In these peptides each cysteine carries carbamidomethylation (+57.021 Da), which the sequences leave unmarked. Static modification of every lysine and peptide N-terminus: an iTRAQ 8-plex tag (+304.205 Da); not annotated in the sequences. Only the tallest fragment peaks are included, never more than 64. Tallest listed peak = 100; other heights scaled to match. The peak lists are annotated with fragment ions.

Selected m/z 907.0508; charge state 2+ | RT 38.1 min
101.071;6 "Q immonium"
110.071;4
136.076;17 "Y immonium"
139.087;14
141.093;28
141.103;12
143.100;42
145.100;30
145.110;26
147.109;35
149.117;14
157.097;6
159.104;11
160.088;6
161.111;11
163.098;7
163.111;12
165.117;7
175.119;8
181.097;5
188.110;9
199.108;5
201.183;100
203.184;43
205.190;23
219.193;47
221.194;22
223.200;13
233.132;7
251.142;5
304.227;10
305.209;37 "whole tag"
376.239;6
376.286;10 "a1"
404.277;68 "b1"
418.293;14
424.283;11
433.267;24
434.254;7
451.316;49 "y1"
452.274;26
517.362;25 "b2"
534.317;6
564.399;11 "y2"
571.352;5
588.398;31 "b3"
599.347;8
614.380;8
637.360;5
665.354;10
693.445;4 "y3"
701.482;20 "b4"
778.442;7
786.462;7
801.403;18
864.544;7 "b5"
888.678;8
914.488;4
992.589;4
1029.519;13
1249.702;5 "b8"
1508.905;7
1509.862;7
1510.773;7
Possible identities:
- VLALYQQELK	0.99
Intensity explained: 27%; Cleavages seen: 8 of 9; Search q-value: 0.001

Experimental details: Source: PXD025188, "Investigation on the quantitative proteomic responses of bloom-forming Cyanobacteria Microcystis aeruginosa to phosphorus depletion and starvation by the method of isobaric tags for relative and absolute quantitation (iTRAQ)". Source species: Microcystis aeruginosa. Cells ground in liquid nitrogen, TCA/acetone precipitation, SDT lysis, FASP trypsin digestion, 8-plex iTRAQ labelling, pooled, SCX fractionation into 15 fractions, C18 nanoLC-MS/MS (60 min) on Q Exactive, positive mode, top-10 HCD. Sample details: strain: FACHB-905; material: cells; medium: BG-11 with varied phosphorus; time: 7 days; mixed conditions: phosphorus 5.4 mg/L (2 replicates), 0.054 mg/L (3 replicates), 0 mg/L (3 replicates); fraction: SCX fraction 6. For digestion, trypsin was used. The instrument was Q Exactive HF, and the fragmentation method was HCD.